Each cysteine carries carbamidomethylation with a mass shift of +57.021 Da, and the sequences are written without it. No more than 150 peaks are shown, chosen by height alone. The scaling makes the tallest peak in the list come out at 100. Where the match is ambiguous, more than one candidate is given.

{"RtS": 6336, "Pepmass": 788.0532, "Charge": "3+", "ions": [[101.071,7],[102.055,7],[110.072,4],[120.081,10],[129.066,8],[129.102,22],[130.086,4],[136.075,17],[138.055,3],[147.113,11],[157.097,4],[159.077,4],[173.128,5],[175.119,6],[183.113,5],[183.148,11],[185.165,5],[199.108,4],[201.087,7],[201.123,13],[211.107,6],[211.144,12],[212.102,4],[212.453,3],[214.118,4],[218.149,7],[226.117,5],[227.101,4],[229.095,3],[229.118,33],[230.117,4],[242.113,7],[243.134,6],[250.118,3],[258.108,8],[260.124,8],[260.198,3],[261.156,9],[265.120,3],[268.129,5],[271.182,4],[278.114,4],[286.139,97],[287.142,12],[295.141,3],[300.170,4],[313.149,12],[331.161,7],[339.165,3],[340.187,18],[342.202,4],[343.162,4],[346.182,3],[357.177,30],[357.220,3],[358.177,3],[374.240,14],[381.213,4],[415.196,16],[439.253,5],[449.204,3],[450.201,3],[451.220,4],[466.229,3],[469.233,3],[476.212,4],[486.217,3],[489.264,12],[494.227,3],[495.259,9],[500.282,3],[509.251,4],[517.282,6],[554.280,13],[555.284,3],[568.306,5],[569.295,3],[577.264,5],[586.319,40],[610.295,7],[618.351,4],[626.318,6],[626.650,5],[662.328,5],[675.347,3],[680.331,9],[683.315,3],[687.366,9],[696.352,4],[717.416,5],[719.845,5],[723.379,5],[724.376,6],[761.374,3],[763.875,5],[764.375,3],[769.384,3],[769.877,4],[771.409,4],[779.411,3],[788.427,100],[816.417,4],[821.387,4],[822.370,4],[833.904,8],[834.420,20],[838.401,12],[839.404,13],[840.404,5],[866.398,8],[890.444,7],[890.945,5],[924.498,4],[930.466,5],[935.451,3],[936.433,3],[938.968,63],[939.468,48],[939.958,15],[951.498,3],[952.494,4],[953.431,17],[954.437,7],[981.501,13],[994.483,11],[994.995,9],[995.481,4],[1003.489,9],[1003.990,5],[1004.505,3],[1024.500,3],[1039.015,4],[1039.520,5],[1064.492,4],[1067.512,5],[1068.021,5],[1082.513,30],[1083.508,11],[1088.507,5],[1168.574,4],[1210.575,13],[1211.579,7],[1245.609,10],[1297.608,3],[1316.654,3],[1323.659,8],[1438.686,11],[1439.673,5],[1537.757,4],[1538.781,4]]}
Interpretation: [Formyl]-SLGAEPLEVDLKESGEGQGGYAK (likely, 75%); else S[Formyl]LGAEPLEVDLKESGEGQGGYAK (unlikely, 15%)
Localization is not certain.
Source protein: NAD(P) transhydrogenase, mitochondrial (Nnt, Q61941); Species: Mus musculus; Precursor neutral mass: 2361.138 Da
Fragment ions (first sequence):
- b3, 286.139
- y18++, 938.968
- y18++ isotope, 939.468
- b2, 229.118
- b4, 357.177
- y1-H2O, 129.102
- int EPL, 340.187
- y10, 953.431
- immonium Y, 136.075
- a2, 201.123
- int PLEVD, 554.280
- y12, 1210.575
- b3 isotope, 287.142
- int PL, 211.144
- y1, 147.113
- y19-H2O++, 994.483
- int PL-CO, 183.148
- y14, 1438.686
- y19++, 1003.489
- y5, 495.259
- y7, 680.331
- y9, 866.398
- int GA, 129.066
- y16++, 833.904
- int GAE, 258.108
- y13, 1323.659
- immonium E, 102.055
- int AE, 201.087
- y12 isotope, 1211.579
- y10 isotope, 954.437
- y2, 218.149
- y17++, 890.444
- immonium Q, 101.071
- b2-H2O, 211.107
- int LE, 243.134
- y18-NH3++, 930.466
- int PLEV, 439.253
- y13++, 662.328
- y14++, 719.845
- y20++ isotope, 1039.520
- y21++ isotope, 1068.021
- b3-H2O, 268.129
- y17++ isotope, 890.945
- y19++ isotope, 1003.990
- y21++, 1067.512
- y1-NH3, 130.086
- b21-NH3++, 1064.492
- int EP, 227.101
- y15, 1537.757
- y3, 381.213
- int GGY, 278.114
- int LEV, 342.202
- b7, 696.352
- y20++, 1039.015
- int EP-CO, 199.108
- y15++, 769.384
- b4-H2O, 339.165
- b5, 486.217
- int EPLE, 469.233
- int PLEVD isotope, 555.284
- b4 isotope, 358.177

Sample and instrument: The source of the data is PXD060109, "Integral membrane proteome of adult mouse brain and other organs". The analysed material came from Mus musculus. Experimental condition: genotype: wild type; material: spleen; extract: integral membrane fraction (carbonate-extracted); time: adult. Proteins were digested with trypsin.